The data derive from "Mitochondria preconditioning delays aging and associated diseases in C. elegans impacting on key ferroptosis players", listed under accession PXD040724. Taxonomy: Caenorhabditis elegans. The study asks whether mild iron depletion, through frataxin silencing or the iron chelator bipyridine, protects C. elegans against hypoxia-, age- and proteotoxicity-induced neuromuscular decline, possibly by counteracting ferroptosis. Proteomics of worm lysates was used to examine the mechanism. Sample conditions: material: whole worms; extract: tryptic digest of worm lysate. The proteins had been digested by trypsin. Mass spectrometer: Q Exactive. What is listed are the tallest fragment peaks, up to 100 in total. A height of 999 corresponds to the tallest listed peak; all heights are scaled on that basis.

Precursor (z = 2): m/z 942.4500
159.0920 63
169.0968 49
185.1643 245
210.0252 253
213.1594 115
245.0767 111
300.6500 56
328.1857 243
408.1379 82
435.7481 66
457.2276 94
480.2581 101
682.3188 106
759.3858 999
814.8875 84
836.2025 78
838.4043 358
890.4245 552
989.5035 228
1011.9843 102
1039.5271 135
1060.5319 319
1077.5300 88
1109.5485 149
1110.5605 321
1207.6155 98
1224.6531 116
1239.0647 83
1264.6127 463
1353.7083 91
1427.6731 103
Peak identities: {"185.1643": "a2", "213.1594": "b2", "245.0767": "internal-DE", "328.1857": "b3", "408.1379": "internal-DEY", "457.2276": "b4", "759.3858": "y7", "890.4245": "y8", "989.5035": "y9", "1060.5319": "y10", "1264.6127": "y12", "1427.6731": "y13"}
Proposed sequence: LVDEYGFAVMPEEGSIK (90%)
Elemental formula: C85H130N18O28S
Error: -8.9 ppm
Bonds covered: 8 of 16
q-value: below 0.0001
Protein match: WD_REPEATS_REGION domain-containing protein (CELE_Y39G10AR.9, Q95XR3)
Residues: 74-90
Taxon: Caenorhabditis elegans
Observed mass: 1882.885 Da
Residues whose order the peaks leave open: L1-V2, G6-F7, P11-K17